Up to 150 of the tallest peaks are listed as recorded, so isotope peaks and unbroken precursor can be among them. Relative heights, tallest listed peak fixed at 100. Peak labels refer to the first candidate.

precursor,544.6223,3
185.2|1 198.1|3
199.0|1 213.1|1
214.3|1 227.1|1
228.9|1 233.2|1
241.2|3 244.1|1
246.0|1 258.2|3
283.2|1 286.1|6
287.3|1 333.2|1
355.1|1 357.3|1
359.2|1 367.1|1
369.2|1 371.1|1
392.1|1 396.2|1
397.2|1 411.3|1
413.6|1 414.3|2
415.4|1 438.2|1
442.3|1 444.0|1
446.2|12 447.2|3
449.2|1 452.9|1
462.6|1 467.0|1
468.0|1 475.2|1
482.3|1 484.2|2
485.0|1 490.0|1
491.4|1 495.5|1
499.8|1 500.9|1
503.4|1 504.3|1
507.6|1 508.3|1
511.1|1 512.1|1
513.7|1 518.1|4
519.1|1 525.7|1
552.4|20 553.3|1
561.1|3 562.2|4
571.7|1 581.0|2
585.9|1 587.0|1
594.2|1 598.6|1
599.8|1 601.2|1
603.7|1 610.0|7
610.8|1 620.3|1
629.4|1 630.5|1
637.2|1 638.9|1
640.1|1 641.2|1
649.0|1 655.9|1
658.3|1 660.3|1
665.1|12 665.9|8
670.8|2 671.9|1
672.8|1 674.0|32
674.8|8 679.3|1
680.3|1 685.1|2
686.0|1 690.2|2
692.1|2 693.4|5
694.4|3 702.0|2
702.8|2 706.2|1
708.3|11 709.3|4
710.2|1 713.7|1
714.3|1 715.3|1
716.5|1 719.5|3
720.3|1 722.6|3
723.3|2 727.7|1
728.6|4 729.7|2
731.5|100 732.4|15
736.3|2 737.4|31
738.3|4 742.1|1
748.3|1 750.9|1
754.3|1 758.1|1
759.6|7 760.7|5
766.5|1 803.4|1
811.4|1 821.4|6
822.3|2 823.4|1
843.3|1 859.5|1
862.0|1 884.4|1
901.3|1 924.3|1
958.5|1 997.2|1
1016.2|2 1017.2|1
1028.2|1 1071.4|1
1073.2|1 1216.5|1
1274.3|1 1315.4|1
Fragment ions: y13++ = 731.5, y12++ = 674.0, y10++ = 552.4, y4 = 446.2, b6-H2O or y12-H2O++ = 665.1, y6 = 708.3, y11++ = 610.0, b2 = 286.1, y7 = 821.4, y6 13C = 709.3, y5 = 561.1, y4 13C = 447.2, y7 13C = 822.3
Shortlist:
* (cam)-IDQDGPKLFDSLVK: 50%
* ID(cam)QDGPKLFDSLVK: 20%
* another sequence or form: 30%

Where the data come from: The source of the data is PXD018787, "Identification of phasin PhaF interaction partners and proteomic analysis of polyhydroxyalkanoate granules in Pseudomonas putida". In terms of species, the sample is from Pseudomonas putida KT2440. Recorded for this sample: strain: KT2440; material: soluble cell lysate, Ni-Sepharose eluate; treatment: His6-PhaF bait pull-down; medium: M63 nitrogen-limited minimal medium with 15 mM sodium octanoate; time: 24 hours; extract: Ni-Sepharose affinity elution. The proteins had been digested by trypsin. Mass spectrometer LTQ Orbitrap Velos, fragmentation CID. Fragments were measured at unit resolution, so match them within 0.5 m/z.